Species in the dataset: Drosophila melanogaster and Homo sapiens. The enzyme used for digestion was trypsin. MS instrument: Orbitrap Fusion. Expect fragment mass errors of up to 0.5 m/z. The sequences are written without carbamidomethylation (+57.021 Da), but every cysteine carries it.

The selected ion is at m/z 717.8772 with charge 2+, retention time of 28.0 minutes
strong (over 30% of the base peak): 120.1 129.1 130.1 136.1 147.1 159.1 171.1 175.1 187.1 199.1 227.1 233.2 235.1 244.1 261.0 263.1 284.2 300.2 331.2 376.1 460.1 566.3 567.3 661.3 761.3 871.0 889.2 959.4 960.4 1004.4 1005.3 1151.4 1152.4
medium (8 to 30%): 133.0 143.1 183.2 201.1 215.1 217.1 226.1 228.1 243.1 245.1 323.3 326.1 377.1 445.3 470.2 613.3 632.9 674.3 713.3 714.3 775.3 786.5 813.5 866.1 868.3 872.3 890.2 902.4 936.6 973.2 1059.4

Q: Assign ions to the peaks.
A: [(120.1, "imm F"), (129.1, "y1-H2O"), (143.1, "a2"), (147.1, "y1"), (171.1, "b2"), (243.1, "y2-NH3"), (284.2, "b3"), (331.2, "y3"), (445.3, "y8²⁺"), (460.1, "y4"), (632.9, "y11²⁺"), (661.3, "y12²⁺"), (674.3, "y6 or b6"), (761.3, "y7"), (872.3, "y8-NH3"), (889.2, "y8"), (890.2, "y8 M+1"), (1004.4, "y9"), (1005.3, "y9 M+1"), (1151.4, "y10"), (1152.4, "y10 M+1")]

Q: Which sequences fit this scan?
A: IGLFDQSDVEALK, 99%

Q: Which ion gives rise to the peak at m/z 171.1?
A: m/z 171.1 corresponds to b2, i.e. the first 2 residues (IG), charge 1+.